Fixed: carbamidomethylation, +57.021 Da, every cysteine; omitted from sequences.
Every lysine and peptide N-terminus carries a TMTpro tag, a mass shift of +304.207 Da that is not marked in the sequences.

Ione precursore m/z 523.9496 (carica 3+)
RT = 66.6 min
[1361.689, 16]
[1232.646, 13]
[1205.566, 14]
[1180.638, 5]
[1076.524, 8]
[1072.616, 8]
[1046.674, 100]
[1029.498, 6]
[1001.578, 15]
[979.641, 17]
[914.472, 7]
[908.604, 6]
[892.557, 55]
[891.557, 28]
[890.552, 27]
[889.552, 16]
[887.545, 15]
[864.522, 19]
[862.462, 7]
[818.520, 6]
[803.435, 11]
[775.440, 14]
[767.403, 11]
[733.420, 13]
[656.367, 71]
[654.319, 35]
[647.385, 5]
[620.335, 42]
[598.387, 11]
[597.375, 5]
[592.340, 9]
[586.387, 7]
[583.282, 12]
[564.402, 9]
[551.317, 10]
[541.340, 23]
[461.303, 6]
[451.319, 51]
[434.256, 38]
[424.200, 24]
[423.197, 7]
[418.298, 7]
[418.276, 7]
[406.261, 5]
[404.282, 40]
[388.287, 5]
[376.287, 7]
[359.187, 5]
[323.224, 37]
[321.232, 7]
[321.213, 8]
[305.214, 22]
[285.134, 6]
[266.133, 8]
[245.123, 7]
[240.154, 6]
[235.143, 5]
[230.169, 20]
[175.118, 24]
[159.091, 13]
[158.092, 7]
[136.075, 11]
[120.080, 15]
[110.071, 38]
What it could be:
#1 VHDFIAYSSAR (0.99)
Theoretical neutral mass: 1568.8272 Da
Precursor mass error: -0.1 ppm
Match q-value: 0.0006
Source protein: Inhibitor of nuclear factor kappa-B kinase-interacting protein (Ikbip, Q9DBZ1)
Location: 345-355
Species: Mus musculus
Precursor neutral mass: 1568.827 Da
Order taken from the database: Y7-A10
Fragment assignments: 656.367 b3, 404.282 b1, 110.071 immonium H, 654.319 y6, 175.118 y1, 541.340 b2, 305.214 whole tag, 120.080 immonium F, 775.440 a4, 583.282 y5, 803.435 b4, 767.403 y7, 136.075 immonium Y, 914.472 y8, 158.092 y1-NH3, 376.287 a1, 1029.498 y9

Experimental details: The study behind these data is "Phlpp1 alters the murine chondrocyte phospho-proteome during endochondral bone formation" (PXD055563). Species sampled: Mus musculus. The sample: material: chondrocytes; extract: total protein (unenriched); fraction: 10. For digestion, trypsin was used. Instrument of acquisition: Orbitrap Fusion Lumos.